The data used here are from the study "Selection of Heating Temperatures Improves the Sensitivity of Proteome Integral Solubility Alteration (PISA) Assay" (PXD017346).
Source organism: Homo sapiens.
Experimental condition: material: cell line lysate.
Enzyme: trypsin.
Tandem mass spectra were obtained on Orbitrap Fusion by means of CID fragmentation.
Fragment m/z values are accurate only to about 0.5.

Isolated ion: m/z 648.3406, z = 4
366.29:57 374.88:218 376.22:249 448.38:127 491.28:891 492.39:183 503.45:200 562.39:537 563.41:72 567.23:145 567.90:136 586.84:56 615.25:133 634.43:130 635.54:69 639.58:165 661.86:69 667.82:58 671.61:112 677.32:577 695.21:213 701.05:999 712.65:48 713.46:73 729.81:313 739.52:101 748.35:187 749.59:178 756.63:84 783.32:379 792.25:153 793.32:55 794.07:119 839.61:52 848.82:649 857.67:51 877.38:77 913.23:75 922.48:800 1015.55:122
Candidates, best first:
1. [TMT6plex]-QYLDQQQYQSALFWADK[TMT6plex] | firm, 99%
Mass error: +2.5 ppm; Explained intensity: 48%; Bond coverage: 10 of 16; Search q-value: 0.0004; From protein: Cell division cycle protein 16 homolog (CDC16, Q13042); Taxon: Homo sapiens; Measured neutral mass: 2589.333 Da; Stretches of unproven order: Q1-L3, D4-Q5, Y8-S10
Marked peaks: 491.28 -> y2, 848.82 -> b12++, 562.39 -> y3, 729.81 -> y10++, 376.22 -> y1, 374.88 -> y4++, 503.45 -> b6++ or b2-H2O, 748.35 -> y4, 492.39 -> y2 isotope, 792.25 -> b11++, 634.43 -> b3, 448.38 -> y5++, 756.63 -> b10++, 877.38 -> b5, 563.41 -> y3 isotope, 635.54 -> b3 isotope, 839.61 -> b12-H2O++, 857.67 -> y12++